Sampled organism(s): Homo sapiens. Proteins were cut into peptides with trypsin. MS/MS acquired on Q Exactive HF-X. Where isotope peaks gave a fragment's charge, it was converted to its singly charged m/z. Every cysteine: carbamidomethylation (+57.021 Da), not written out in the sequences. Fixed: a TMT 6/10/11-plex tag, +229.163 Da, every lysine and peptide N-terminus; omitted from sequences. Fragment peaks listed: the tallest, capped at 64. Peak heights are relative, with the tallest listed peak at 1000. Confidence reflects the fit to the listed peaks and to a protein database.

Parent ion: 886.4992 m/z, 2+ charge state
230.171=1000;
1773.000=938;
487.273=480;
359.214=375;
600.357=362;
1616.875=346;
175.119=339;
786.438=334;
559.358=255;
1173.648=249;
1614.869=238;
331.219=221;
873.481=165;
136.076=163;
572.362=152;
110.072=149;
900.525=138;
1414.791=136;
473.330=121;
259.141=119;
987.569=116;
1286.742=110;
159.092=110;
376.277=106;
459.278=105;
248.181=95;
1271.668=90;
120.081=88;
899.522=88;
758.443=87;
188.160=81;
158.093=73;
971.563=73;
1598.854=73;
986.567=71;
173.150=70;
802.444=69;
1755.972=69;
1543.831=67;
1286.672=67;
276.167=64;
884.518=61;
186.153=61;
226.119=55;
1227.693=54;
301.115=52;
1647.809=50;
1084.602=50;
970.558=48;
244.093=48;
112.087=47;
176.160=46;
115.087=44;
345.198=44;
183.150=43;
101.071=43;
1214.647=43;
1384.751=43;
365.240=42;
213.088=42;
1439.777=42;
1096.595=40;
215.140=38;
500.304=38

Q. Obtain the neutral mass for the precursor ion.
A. That works out to 1770.984 Da: (m/z − 1.00728) × 2.

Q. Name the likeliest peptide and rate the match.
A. EQLWLANEGLITR
Chance of being right: 0.99

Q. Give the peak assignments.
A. 175.119 -> y1, 276.167 -> y2, 559.358 -> y5, 802.444 -> y7, 873.481 -> y8, 986.567 -> y9, 359.214 -> b1, 487.273 -> b2, 600.357 -> b3, 786.438 -> b4, 899.522 -> b5, 970.558 -> b6, 1084.602 -> b7, 158.093 -> y1-NH3, 259.141 -> y2-NH3, 331.219 -> a1, 459.278 -> a2, 572.362 -> a3, 758.443 -> a4, 301.115 -> int(NEG), 101.071 -> immonium Q, 112.087 -> immonium R-NH3, 159.092 -> immonium W, 230.171 -> cleaved tag